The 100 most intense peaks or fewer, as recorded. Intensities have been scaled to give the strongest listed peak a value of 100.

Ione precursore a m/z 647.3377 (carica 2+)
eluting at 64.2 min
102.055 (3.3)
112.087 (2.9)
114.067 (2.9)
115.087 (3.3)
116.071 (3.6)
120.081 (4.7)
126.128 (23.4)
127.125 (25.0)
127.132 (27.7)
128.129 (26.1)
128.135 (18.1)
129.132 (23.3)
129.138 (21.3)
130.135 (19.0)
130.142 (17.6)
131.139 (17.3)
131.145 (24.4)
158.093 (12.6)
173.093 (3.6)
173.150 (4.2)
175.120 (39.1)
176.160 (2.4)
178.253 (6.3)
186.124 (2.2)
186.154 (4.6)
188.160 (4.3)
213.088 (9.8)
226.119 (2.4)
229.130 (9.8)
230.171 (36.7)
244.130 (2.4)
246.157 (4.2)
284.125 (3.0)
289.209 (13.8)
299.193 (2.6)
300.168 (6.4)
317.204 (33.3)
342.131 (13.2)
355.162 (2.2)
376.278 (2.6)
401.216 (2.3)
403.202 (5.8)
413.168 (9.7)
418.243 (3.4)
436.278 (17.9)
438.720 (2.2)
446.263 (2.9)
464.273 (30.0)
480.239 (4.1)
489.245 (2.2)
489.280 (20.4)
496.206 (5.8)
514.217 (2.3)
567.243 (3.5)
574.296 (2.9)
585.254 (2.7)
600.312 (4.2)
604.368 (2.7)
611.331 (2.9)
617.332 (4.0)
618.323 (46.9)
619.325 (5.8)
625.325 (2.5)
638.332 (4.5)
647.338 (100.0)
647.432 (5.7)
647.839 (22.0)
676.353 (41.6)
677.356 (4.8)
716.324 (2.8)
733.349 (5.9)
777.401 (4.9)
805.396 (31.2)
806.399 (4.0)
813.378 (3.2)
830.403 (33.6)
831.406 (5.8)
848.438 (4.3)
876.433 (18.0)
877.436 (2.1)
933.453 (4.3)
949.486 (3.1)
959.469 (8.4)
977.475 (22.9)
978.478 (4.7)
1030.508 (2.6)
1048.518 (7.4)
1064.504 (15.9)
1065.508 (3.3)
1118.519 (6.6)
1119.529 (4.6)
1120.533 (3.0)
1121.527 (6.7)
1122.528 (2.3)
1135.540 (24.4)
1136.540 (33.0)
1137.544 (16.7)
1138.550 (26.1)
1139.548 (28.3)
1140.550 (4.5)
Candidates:
  (tmt)-SFPDEATAAR, probability 0.99
Elemental formula: C53[13C]4H89N14[15N]O19; Calculated monoisotopic mass: 1292.6564 Da; Bond coverage: 9 of 9; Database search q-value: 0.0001; Taxon: Desulfitobacterium hafniense; Neutral mass: 1292.661 Da; Order not shown by the fragments: none
Fragment matches:
102.055	imm E
112.087	imm R-NH3
120.081	imm F
126.128	tag reporter
127.125	tag reporter
127.132	tag reporter
128.129	tag reporter
128.135	tag reporter
129.132	tag reporter
129.138	tag reporter
130.135	tag reporter
130.142	tag reporter
131.139	tag reporter
131.145	tag reporter
158.093	y(1)-NH3
173.093	internal AT
175.120	y(1)
213.088	internal PD
226.119	internal ATA-H2O
229.130	y(2)-NH3
230.171	whole tag
244.130	internal ATA
246.157	y(2)
289.209	a(1)
300.168	y(3)-NH3
317.204	b(1)
342.131	internal PDE
401.216	y(4)-NH3
413.168	internal PDEA
418.243	y(4)
436.278	a(2)
446.263	b(2)-H2O
464.273	b(2)
480.239	y(9)-H2O++
489.280	y(5)
514.217	internal PDEAT
585.254	internal PDEATA
600.312	y(6)-H2O
618.323	y(6)
619.325	y(6) 13C
638.332	parent-H2O++
647.338	parent++
647.839	parent++ 13C
676.353	b(4)
677.356	b(4) 13C
716.324	y(7)-NH3
733.349	y(7)
777.401	a(5)
805.396	b(5)
806.399	b(5) 13C
813.378	y(8)-NH3
830.403	y(8)
831.406	y(8) 13C
848.438	a(6)
876.433	b(6)
877.436	b(6) 13C
949.486	a(7)
959.469	b(7)-H2O
977.475	b(7)
978.478	b(7) 13C
1030.508	b(8)-H2O
1048.518	b(8)

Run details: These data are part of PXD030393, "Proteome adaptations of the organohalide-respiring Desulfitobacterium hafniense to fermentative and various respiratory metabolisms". Species sampled: Desulfitobacterium hafniense DCB-2. Conditions of this sample: strain: DCB-2; material: cells; extract: OFF-Gel peptide fraction; fraction: 01. The proteins were cleaved with trypsin. Spectra from Orbitrap Fusion Lumos, fragmentation method HCD.